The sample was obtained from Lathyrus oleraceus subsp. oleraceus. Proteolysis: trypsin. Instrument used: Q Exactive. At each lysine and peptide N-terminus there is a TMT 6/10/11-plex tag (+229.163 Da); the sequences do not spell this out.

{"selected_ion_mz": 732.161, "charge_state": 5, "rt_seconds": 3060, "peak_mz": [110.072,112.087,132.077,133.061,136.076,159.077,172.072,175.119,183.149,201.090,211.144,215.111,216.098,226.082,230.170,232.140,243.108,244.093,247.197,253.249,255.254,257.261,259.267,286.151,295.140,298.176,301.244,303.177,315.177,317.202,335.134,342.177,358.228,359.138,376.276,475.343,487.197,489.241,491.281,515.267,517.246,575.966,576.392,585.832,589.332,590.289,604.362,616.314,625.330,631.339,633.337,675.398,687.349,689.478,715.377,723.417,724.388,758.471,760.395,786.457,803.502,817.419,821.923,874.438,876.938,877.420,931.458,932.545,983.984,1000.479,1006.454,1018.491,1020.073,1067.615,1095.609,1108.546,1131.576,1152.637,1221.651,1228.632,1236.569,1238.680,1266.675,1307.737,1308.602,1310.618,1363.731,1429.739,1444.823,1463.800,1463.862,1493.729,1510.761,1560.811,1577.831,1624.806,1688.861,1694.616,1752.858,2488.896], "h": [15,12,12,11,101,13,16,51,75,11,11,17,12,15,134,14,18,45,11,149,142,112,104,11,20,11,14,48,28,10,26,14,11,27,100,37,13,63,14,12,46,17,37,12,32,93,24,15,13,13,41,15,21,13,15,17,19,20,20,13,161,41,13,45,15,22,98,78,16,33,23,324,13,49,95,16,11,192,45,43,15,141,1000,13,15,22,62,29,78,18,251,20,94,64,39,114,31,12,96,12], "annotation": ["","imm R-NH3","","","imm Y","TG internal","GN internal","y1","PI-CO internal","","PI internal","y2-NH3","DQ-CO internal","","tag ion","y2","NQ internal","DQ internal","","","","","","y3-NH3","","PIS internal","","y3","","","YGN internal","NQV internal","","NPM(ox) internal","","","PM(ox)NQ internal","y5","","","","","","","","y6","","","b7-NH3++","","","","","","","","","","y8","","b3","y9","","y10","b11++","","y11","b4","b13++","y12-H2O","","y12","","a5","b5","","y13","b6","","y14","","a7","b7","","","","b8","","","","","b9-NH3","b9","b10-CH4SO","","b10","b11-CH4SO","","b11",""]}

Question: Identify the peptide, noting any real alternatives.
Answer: {"KTDEYGNPM(ox)NQVDQYGNPISGGGGLTGEAGR": "99%"}

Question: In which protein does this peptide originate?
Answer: Dehydrin DHN2 (DHN2, P28640, Pisum sativum), residues 14 to 44.

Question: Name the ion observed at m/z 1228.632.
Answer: mz=1228.632; ion=y14; description=the last 14 residues (PISGGGGLTGEAGR), charge 1+